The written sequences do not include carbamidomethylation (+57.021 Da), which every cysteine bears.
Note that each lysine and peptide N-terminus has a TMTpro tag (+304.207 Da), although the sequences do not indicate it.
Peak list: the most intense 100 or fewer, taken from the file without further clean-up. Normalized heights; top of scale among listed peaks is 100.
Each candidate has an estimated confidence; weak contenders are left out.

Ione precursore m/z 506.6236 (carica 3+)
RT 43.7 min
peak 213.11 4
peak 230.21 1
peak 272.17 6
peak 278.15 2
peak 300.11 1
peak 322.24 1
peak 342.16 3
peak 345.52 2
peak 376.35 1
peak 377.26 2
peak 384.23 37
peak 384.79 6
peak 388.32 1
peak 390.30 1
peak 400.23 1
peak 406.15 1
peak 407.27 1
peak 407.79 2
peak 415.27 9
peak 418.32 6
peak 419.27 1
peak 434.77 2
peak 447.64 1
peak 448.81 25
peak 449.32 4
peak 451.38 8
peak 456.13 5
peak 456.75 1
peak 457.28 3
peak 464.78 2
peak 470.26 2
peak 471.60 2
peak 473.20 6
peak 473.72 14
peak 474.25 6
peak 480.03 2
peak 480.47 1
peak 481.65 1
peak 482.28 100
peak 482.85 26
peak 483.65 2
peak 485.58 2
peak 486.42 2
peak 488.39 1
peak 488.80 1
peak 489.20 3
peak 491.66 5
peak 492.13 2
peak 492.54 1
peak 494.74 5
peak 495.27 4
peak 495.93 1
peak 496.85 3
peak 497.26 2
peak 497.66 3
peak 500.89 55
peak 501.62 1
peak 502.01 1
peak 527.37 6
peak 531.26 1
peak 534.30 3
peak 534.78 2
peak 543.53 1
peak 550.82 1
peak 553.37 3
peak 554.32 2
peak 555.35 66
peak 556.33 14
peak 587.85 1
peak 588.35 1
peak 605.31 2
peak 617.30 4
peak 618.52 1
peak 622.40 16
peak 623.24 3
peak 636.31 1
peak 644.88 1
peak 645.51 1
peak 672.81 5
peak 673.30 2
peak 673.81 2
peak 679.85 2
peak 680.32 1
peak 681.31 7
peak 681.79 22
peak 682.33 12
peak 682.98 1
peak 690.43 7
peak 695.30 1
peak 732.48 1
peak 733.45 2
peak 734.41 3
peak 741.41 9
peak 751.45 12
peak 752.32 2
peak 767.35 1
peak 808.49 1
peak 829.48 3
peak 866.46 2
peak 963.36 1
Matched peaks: 278.15 = b2 2+, 384.23 = b4 2+, 418.32 = b1, 419.27 = b1 13C, 448.81 = b5 2+, 451.38 = y1, 473.72 = y6-NH3 2+ or y6-H2O 2+, 482.28 = y6 2+, 500.89 = precursor-H2O 3+, 527.37 = a2, 534.30 = b7 2+, 555.35 = b2, 556.33 = b2 13C, 622.40 = y3, 623.24 = y3 13C, 733.45 = y4-H2O, 734.41 = y4-NH3, 751.45 = y4, 752.32 = y4 13C
Leading candidate: LHPDENGK
Match confidence: 99%
Mass error: -0.3 ppm
Matched intensity: 60%
Backbone bonds with an ion: 5 of 7
Source protein: PKS cyclase/dehydratase (KY5_6666c, A0A291QJP1)
Protein positions: 54-61
Taxon: Streptomyces formicae
Measured neutral mass: 1516.849 Da
Residues the ladder does not order: P3-D4, N6-G7

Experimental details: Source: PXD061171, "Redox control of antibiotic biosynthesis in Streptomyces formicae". The sample was obtained from Streptomyces formicae. Proteolysis was carried out with trypsin. Note that the data were acquired on Orbitrap Eclipse with CID fragmentation. Fragments were measured at unit resolution, so match them within 0.5 m/z.